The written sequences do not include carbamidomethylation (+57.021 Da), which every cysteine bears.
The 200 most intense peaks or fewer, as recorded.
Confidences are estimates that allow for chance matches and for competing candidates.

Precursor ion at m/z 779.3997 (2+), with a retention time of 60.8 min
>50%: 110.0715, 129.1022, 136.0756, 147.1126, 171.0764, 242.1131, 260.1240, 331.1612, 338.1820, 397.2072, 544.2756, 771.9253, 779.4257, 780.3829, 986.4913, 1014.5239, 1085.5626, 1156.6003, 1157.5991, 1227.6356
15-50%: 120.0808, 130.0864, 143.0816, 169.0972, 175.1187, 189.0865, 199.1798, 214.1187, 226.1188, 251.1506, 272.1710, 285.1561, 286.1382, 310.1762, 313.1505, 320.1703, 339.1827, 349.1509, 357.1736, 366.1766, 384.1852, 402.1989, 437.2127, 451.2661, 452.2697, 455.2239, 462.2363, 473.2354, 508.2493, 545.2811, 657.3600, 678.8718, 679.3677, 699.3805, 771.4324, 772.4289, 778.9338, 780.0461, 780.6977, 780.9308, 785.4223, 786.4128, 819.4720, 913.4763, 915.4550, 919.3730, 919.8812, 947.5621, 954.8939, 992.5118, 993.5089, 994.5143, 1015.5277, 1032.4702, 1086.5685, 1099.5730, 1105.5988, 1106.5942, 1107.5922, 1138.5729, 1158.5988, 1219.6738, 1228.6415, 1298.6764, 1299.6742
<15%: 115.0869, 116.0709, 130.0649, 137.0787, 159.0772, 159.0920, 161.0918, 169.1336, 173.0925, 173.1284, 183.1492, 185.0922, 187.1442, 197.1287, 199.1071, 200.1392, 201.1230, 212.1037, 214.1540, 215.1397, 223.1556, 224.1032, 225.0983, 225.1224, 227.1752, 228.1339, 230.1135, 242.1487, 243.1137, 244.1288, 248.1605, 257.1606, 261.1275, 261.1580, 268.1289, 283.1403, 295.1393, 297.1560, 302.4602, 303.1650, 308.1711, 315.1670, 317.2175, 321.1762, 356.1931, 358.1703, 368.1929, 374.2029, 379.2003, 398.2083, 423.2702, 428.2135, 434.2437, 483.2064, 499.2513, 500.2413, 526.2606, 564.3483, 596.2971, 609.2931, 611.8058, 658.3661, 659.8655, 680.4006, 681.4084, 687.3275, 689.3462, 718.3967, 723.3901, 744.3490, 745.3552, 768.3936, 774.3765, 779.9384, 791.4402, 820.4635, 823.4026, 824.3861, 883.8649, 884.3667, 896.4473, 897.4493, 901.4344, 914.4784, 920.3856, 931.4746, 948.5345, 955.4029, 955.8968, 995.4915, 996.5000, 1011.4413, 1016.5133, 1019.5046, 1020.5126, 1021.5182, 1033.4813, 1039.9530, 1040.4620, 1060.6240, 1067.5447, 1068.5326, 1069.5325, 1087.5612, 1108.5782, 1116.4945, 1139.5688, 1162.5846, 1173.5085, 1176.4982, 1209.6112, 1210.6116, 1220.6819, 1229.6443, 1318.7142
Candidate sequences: {"STAAAAATQQLFSYK": "high"}
Molecular formula: C69H108N18O23 | Calculated mass: 1556.7835 Da | Error: +0.9 ppm | Cleavages seen: 13 of 14 | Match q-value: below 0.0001 | Residues whose order the peaks leave open: S1-T2
Peak identities: y1+ 147.1126 | y2+ 310.1762 | y3+ 397.2072 | y5+ 657.3600 | y6+ 785.4223 | y7+ 913.4763 | y9+ 1085.5626 | y10+ 1156.6003 | y11+ 1227.6356 | y12+ 1298.6764 | b2+ 189.0865 | b3+ 260.1240 | b4+ 331.1612 | b5+ 402.1989 | b6+ 473.2354 | b7+ 544.2756 | b10+ 901.4344 | b11+ 1014.5239 | y1-H2O+ 129.1022 | y1-NH3+ 130.0864 | y3-H2O+ 379.2003 | y6-NH3+ 768.3936 | y7-NH3+ 896.4473 | y8-NH3++ 499.2513 | y9-H2O+ 1067.5447 | y9-NH3+ 1068.5326 | y11-NH3+ 1210.6116 | b2-H2O+ 171.0764 | b3-H2O+ 242.1131 | b4-H2O+ 313.1505 | b5-H2O+ 384.1852 | b6-H2O+ 455.2239 | b7-H2O+ 526.2606 | a2+ 161.0918 | a4+ 303.1650 | a5+ 374.2029 | int(AA-CO) 115.0869 | int(AA) 143.0816 | int(TA) 173.0925 | int(TQ-H2O) 212.1037 | int(AAA) 214.1187 | int(QL-CO) 214.1540 | int(TAA-H2O) 226.1188 | int(TQ) 230.1135 | int(QL) 242.1487 | int(TAA) 244.1288 | int(LF) 261.1580 | int(AAAA) 285.1561 | int(TAAA) 315.1670 | int(TQQ) 358.1703 | F immonium 120.0808 | Y immonium 136.0756 | Y immonium 13C 137.0787 | b3-H2O+ 13C 243.1137 | b3+ 13C 261.1275 | y3+ 13C 398.2083 | b7+ 13C 545.2811 | y5+ 13C 658.3661 | y7-NH3+ 13C 897.4493 | y7+ 13C 914.4784 | b11+ 13C 1015.5277 | y9-NH3+ 13C 1069.5325 | y9+ 13C 1086.5685 | y10+ 13C 1157.5991 | y10+ 13C2 1158.5988 | y11+ 13C 1228.6415 | y11+ 13C2 1229.6443 | y12+ 13C 1299.6742

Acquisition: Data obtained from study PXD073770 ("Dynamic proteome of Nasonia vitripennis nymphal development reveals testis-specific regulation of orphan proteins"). Taxon: Nasonia vitripennis. Proteins were subjected to digestion with trypsin. Data were collected on Q Exactive HF.